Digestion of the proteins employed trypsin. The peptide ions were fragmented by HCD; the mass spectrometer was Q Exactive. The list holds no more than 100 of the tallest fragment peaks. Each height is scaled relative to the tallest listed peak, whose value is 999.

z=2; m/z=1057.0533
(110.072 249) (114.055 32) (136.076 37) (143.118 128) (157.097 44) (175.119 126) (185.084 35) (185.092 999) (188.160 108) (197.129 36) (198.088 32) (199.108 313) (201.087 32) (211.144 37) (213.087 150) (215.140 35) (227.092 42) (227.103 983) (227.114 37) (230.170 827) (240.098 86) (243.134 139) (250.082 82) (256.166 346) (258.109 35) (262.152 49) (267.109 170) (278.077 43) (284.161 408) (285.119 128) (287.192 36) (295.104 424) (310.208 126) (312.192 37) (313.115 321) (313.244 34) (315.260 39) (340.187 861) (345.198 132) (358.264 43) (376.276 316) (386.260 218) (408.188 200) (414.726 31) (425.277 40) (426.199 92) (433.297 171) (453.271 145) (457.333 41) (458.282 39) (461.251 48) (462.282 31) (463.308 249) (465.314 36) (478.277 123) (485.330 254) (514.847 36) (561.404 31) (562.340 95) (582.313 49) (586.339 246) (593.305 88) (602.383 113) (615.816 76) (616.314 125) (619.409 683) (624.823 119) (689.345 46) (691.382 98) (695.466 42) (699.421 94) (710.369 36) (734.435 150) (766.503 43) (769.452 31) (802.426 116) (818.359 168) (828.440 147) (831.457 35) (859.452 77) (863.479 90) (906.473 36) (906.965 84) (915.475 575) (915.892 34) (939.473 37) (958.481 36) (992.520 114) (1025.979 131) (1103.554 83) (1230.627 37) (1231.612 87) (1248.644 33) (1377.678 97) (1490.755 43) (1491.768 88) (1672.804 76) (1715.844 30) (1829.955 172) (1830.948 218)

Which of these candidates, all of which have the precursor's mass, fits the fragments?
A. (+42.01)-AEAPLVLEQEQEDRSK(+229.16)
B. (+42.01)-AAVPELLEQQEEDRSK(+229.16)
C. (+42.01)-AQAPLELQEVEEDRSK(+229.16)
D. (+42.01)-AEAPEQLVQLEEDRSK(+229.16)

Best fit: B
b and y ions matched: 11 for A, 17 for B, 7 for C and 7 for D.

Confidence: almost certain
Matched peaks: 114.055 (b1), 157.097 (a2), 185.092 (b2), 230.170 (tag ion), 256.166 (a3), 284.161 (b3), 340.187 (internal-PEL), 358.264 (y1-18), 376.276 (y1), 453.271 (internal-PELL), 463.308 (y2), 582.313 (internal-PELLE), 602.383 (y3-17), 615.816 (y8-18(2+)), 616.314 (y8-17(2+)), 619.409 (y3), 624.823 (y8(2+)), 689.345 (y9(2+)), 710.369 (internal-PELLEQ), 734.435 (y4), 802.426 (y11(2+)), 863.479 (y5), 906.473 (y13-18(2+)), 906.965 (y13-17(2+)), 915.475 (y13(2+)), 992.520 (y6), 1230.627 (y8-18), 1231.612 (y8-17), 1248.644 (y8), 1377.678 (y9), 1490.755 (y10), 1829.955 (y13), 1830.948 (y13+i)